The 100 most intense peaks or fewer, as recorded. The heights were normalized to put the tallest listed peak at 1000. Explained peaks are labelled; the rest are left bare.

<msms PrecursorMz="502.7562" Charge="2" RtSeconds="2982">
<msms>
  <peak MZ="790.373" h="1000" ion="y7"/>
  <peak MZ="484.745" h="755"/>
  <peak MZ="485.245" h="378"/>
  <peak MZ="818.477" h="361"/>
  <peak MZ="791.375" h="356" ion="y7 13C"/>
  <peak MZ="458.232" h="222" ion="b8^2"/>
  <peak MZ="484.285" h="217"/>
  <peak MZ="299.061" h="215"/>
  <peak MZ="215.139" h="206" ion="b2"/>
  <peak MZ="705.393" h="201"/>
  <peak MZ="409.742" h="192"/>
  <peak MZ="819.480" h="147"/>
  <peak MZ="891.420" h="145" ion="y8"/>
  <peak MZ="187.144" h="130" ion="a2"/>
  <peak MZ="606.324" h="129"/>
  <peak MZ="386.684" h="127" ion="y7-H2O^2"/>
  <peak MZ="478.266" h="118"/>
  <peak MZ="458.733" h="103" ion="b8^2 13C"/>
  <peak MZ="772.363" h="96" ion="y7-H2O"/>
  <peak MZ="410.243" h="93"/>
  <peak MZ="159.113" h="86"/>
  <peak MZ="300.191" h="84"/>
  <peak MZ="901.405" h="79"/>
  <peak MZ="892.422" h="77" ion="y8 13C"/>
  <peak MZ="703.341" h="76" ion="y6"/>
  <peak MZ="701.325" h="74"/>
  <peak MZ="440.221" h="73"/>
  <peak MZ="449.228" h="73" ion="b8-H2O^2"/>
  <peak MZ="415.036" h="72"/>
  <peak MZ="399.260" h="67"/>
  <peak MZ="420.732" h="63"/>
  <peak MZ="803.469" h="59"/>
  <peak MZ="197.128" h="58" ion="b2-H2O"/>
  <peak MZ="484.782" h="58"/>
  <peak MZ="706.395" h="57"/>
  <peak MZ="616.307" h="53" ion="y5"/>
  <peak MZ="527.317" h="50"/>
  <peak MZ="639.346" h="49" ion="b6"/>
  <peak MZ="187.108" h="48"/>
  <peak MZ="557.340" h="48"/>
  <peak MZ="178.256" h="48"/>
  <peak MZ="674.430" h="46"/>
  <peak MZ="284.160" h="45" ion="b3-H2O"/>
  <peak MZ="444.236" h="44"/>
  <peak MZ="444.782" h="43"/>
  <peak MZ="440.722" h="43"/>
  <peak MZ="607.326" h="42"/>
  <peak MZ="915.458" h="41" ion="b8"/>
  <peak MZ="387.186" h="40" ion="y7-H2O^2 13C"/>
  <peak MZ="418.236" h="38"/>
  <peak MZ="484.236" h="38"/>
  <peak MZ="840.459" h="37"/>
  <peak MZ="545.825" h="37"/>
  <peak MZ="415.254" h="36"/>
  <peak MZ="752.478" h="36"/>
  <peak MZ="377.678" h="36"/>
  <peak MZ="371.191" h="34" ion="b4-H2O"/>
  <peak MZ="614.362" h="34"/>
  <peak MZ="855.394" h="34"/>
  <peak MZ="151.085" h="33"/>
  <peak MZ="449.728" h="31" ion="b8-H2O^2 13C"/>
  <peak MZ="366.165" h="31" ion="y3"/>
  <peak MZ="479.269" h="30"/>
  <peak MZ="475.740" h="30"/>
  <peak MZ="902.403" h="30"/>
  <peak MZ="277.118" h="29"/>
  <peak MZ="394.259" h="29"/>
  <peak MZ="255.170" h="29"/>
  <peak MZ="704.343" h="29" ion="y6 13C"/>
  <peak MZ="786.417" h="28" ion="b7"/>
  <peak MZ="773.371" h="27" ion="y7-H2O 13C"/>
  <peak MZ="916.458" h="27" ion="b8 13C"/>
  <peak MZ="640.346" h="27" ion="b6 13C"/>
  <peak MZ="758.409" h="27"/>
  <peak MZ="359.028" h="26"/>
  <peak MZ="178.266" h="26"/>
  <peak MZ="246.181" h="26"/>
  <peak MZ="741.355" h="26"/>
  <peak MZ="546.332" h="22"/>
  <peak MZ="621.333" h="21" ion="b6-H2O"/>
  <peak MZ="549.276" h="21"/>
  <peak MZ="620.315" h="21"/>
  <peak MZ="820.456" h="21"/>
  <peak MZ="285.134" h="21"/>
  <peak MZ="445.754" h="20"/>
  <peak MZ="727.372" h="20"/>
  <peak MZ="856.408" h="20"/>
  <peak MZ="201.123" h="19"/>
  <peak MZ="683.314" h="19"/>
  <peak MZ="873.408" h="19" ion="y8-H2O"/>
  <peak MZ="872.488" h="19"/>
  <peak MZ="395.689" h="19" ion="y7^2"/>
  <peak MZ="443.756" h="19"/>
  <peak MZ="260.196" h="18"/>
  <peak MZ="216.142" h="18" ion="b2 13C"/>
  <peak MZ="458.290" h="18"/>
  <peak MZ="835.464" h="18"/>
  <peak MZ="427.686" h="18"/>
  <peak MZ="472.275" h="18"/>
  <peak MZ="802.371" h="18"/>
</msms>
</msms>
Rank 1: ITSSIHFEA
Match probability: 0.99
Modified residues: none; Calculated mass: 1003.4975 Da; Precursor error: +0.4 ppm; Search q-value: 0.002; From protein: Septin-9 (SEPTIN9, Q9UHD8); Taxon: Homo sapiens; Neutral mass: 1003.498 Da

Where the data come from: The sample was obtained from Homo sapiens. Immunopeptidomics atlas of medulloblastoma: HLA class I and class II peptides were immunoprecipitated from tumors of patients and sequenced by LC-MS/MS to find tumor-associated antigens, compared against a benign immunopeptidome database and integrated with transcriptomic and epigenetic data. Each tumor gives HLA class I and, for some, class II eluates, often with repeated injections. Experimental condition: material: brain tumor tissue; clinical group: medulloblastoma; extract: HLA class I immunoprecipitation (W6/32). The workflow contained no protease digestion step. The fragmentation method was CID, and the measurements were made on Orbitrap Fusion Lumos.